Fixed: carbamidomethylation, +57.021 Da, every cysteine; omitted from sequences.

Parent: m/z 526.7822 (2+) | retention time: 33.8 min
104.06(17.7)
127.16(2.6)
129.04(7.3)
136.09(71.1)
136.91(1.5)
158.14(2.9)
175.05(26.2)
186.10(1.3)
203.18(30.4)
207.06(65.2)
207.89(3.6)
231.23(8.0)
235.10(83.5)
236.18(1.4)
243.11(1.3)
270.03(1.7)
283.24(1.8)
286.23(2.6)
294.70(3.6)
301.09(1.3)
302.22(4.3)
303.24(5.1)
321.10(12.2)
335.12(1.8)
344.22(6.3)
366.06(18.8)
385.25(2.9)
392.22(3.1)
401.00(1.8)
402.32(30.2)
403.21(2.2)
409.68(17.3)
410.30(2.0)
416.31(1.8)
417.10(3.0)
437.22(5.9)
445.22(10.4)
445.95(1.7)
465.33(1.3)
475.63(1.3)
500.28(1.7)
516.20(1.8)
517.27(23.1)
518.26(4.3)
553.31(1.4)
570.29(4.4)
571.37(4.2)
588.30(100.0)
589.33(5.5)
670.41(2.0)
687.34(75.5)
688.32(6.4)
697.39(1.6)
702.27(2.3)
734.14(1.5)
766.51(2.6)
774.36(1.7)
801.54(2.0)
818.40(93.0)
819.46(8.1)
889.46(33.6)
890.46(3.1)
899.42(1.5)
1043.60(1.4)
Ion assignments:
175.05	y1 +R
303.24	y2 +K
402.32	y3 +V
517.27	y4 +D
588.30	y5 +A
294.70	y5++
687.34	y6 +V
344.22	y6++
818.40	y7 +M
409.68	y7++
889.46	y8 +A
445.22	y8++
235.10	b2 +YA
366.06	b3 +M
158.14	y1-NH3
385.25	y3-NH3
570.29	y5-H2O
670.41	y6-NH3
801.54	y7-NH3
207.06	a2
437.22	a4
104.06	imm. M
403.21	y3 M+1
589.33	y5 M+1
688.32	y6 M+1
819.46	y7 M+1
890.46	y8 M+1
Matches:
  YAMVADVKR [0.99]
Mods: none
Elemental formula: C46H77N13O13S
Theoretical neutral mass: 1051.5485 Da
Mass error: +1.3 ppm
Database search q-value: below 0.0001
Neutral mass: 1051.550 Da

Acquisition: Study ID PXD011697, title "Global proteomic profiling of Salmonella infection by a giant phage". Organism(s): Salmonella phage SPN3US. Recorded for this sample: material: cells; medium: M9CA medium with glucose. Protease used: trypsin. Analysis was carried out on Orbitrap Fusion Lumos. Fragment tolerance: 0.5 m/z.